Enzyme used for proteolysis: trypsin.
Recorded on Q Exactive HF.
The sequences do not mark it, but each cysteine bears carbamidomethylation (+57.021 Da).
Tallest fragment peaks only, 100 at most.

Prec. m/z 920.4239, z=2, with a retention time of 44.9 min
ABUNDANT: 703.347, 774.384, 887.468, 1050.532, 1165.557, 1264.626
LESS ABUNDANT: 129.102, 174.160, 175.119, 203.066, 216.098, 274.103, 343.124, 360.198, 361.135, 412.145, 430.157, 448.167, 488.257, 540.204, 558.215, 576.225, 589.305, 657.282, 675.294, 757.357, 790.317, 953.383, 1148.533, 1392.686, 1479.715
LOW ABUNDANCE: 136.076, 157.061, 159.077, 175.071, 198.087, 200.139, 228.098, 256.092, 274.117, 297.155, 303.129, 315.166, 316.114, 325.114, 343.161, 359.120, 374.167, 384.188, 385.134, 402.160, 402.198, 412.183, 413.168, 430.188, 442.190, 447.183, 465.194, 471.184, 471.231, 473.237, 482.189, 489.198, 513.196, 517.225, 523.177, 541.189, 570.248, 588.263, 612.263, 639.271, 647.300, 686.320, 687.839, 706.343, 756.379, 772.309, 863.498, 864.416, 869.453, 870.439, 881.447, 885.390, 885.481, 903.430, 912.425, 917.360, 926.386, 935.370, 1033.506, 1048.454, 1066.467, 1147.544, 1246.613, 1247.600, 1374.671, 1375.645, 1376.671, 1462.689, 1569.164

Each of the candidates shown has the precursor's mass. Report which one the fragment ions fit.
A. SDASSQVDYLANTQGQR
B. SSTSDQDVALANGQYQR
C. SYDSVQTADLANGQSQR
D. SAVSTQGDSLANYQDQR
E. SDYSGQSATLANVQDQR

Final answer: A, SDASSQVDYLANTQGQR. Matched b and y ions by option: 21 for A, 2 for B, 1 for C, 2 for D and 2 for E.

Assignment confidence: confident, 99%
Ion assignments: y1 at 175.12, y3 at 360.20, y4 at 488.26, y5 at 589.31, y6 at 703.35, y7 at 774.38, y8 at 887.47, y9 at 1050.53, y10 at 1165.56, y11 at 1264.63, y12 at 1392.69, y13 at 1479.72, b2 at 203.07, b3 at 274.10, b4 at 361.14, b5 at 448.17, b6 at 576.23, b7 at 675.29, b8 at 790.32, b9 at 953.38, b10 at 1066.47, y4-NH3 at 471.23, y6-NH3 at 686.32, y7-H2O at 756.38, y7-NH3 at 757.36, y8-H2O at 869.45, y8-NH3 at 870.44, y9-NH3 at 1033.51, y10-H2O at 1147.54, y10-NH3 at 1148.53, y11-H2O at 1246.61, y11-NH3 at 1247.60, y12-H2O at 1374.67, y12-H2O 2+ at 687.84, y13-NH3 at 1462.69, b3-H2O at 256.09, b4-H2O at 343.12, b5-H2O at 430.16, b6-H2O at 558.22, b7-H2O at 657.28, b8-H2O at 772.31, b9-H2O at 935.37, b10-H2O at 1048.45, a2 at 175.07, a7 at 647.30, internal AS at 159.08, internal SQ-H2O at 198.09, internal SQ at 216.10, internal SQV-H2O at 297.16, internal SSQ at 303.13, internal SQV at 315.17, internal QVD at 343.16, internal ASSQ at 374.17, internal SSQV at 402.20, Y immonium at 136.08